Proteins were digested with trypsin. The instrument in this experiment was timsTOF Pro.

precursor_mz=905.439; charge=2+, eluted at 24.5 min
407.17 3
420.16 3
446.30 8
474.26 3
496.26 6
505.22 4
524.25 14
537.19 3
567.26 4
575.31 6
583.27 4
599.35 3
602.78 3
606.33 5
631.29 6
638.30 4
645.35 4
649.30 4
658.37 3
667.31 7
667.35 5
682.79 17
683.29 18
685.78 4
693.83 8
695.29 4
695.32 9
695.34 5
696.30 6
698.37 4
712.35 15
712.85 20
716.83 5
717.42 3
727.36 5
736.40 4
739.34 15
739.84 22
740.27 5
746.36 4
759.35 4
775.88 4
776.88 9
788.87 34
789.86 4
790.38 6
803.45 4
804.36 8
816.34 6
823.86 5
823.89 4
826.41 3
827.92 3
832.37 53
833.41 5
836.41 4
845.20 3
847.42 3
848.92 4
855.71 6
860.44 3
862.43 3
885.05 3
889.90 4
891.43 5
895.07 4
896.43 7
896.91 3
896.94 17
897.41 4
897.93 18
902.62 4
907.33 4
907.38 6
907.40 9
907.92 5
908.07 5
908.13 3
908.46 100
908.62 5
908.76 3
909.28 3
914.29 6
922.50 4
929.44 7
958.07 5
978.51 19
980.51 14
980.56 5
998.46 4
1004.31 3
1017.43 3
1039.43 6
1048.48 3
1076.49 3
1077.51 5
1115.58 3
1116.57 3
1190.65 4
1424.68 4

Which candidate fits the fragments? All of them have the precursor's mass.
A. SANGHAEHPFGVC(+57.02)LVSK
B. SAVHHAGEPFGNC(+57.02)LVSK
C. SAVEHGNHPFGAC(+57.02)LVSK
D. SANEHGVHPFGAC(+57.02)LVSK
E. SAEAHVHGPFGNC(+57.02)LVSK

Option C. b and y ions that find a matching peak: 8 for A, 9 for B, 17 for C, 14 for D and 8 for E.

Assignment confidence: confident
Marked peaks: y4 446.30, a5 496.26, b5 524.25, b11²⁺ 567.26, b12²⁺ 602.78, y5 606.33, b13²⁺ 682.79, b13²⁺ M+1 683.29, b7 695.32, y13²⁺ 712.35, y13²⁺ M+1 712.85, b14²⁺ 739.34, b14²⁺ M+1 739.84, y14²⁺ 776.88, b15²⁺ 788.87, b16-NH3²⁺ 823.89, y15²⁺ 826.41, b8 832.37, prec-H2O²⁺ 896.43, b9 929.44, y9 978.51, b10 1076.49, y10 1115.58, y10 M+1 1116.57